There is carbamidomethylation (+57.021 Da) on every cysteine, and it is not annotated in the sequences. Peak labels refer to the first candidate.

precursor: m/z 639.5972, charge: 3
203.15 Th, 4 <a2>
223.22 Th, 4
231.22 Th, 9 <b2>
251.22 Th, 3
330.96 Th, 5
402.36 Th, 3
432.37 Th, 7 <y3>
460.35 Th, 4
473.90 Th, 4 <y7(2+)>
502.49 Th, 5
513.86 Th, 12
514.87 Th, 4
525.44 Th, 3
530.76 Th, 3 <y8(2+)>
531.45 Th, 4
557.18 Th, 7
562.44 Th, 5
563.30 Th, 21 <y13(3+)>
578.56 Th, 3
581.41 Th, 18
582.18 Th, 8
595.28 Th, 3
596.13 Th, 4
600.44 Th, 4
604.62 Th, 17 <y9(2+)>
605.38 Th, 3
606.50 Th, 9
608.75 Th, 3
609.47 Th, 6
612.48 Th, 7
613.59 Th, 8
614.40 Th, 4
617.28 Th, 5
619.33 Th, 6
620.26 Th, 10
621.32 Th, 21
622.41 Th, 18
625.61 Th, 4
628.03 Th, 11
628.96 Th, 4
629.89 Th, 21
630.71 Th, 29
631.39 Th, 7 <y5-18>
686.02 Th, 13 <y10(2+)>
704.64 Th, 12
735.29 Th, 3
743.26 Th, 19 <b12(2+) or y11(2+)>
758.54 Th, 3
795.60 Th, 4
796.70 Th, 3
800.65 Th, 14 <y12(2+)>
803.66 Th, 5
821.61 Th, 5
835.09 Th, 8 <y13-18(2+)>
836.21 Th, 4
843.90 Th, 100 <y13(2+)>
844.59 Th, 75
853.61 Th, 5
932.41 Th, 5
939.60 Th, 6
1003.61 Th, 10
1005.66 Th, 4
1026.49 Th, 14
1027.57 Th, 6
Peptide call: TESDNYFNHCCGTRR
Match confidence: 99%
Molecular formula: C76H113N27O28S2
Theoretical neutral mass: 1915.7690 Da
Precursor mass error: +0.4 ppm
Protein match: Transmembrane protease serine 11E (Tmprss11e, Q5S248)
Position in protein: 167-181
Neutral mass: 1915.770 Da

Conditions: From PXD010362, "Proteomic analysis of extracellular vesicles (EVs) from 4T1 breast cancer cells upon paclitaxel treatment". The specimen is from Mus musculus. The mass spectrometer was LTQ Orbitrap Elite. MS2 resolution: low (0.5 m/z tolerance).